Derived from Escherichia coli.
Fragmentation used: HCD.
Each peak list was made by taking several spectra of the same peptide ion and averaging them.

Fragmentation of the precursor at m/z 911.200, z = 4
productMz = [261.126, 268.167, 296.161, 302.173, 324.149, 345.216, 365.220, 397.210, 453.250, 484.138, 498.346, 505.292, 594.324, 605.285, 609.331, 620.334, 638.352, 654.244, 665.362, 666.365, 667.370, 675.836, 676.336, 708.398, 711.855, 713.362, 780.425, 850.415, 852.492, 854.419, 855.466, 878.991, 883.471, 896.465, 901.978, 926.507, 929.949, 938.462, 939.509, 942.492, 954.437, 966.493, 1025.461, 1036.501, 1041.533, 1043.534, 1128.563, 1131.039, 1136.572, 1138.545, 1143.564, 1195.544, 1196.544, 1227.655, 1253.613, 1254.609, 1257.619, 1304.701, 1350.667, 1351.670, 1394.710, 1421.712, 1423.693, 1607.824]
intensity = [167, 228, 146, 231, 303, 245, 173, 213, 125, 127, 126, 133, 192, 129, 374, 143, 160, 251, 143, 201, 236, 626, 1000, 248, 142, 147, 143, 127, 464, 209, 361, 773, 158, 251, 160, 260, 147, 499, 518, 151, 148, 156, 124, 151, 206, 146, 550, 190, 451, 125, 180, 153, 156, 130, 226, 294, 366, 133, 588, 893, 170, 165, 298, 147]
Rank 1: APFYKDGAWKNDLNSPAPLGELESDAFVYTTPK, probability 90%
Mods: none
Chemical formula: C168H245N39O52
Matched intensity: 32%
Backbone bonds with an ion: 14 of 32
Protein's organism: Escherichia coli
Stretches of unproven order: A1-A8, K10-S15, P16-A17, P18-L19, G20-E21, Y29-T30, T31-K33
Peak annotations:
y3+ 345.216
y5+ 609.331
y6+ 708.398
y7+ 855.466
y8+ 926.507
y9+ 1041.533
y10+ 1128.563
y11+ 1257.619
b8+ 850.415
b9+ 1036.501
b15++ 854.419
b17++ 938.462
b19++ 1043.534
b21++ 1136.572
y5-H2O++ 296.161
y26-NH3++ 1423.693
b17-NH3++ 929.949
internal PLG 268.167
internal PLGE 397.210